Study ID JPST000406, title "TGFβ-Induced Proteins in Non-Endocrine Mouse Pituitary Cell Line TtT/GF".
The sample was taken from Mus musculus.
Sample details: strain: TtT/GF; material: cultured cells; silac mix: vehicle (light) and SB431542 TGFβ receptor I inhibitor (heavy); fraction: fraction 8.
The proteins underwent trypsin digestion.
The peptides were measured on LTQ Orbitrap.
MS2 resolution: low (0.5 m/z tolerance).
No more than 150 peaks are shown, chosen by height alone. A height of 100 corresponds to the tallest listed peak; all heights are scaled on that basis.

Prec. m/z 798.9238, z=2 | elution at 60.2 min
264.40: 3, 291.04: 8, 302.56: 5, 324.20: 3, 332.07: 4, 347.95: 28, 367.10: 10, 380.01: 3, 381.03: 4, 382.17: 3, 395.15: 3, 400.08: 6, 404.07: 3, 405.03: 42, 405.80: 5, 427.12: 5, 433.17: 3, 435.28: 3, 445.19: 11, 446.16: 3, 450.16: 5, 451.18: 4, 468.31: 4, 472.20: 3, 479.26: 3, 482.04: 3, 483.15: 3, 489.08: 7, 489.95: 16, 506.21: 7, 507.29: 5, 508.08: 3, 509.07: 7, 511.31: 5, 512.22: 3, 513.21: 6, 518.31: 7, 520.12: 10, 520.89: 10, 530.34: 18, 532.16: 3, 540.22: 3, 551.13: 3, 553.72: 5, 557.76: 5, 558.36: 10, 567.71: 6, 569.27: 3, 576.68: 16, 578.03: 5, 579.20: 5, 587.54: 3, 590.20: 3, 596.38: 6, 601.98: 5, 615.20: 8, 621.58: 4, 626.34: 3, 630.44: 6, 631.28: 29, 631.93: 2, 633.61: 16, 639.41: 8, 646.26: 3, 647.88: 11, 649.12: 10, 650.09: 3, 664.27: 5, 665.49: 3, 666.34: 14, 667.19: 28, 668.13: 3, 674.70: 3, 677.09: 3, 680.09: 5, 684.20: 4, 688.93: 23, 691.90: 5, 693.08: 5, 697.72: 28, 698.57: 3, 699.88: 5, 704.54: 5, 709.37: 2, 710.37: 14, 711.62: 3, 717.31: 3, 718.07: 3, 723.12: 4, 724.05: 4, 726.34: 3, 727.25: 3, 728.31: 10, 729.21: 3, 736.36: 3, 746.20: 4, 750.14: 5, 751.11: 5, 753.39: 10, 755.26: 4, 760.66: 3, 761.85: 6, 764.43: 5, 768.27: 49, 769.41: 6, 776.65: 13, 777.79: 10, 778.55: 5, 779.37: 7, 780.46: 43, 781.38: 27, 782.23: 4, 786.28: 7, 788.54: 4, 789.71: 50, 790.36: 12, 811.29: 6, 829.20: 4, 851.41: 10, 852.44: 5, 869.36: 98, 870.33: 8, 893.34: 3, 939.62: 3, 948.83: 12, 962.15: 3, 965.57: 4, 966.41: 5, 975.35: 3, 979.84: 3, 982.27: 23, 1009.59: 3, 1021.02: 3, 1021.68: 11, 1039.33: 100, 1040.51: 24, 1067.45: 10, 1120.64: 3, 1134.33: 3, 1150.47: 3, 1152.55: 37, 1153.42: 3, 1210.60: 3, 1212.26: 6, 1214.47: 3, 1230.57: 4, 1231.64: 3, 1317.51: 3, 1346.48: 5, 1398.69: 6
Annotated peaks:
367.10,y3
631.28,y5
768.27,y6
869.36,y7
1039.33,y9
520.12,y9(2+)
1152.55,y10
576.68,y10(2+)
633.61,y11(2+)
697.72,y12(2+)
332.07,b3
445.19,b4
558.36,b5
615.20,b6
728.31,b7
966.41,b9
1067.45,b10
1230.57,b11
1317.51,b12
513.21,y4-NH3
851.41,y7-H2O
688.93,y12-H2O(2+)
427.12,b4-H2O
540.22,b5-H2O
710.37,b7-H2O
811.29,b8-H2O
1398.69,b13-H2O
530.34,y4 or a5
789.71,p-H2O(2+)
446.16,b4 isotope
729.21,b7 isotope
769.41,y6 isotope
852.44,y7-H2O isotope
870.33,y7 isotope
1040.51,y9 isotope
1153.42,y10 isotope
1231.64,b11 isotope
Candidates: {"SDELLGLTHTYSVR[Label:13C(6)]": "99%"}
Calculated mass: 1595.8251 Da
Mass error: +5.0 ppm
Matched intensity: 48%
Cleavages seen: 11 of 13
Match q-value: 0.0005
Protein: Transmembrane 9 superfamily member 1 (Tm9sf1, Q9DBU0)
Location: 194-207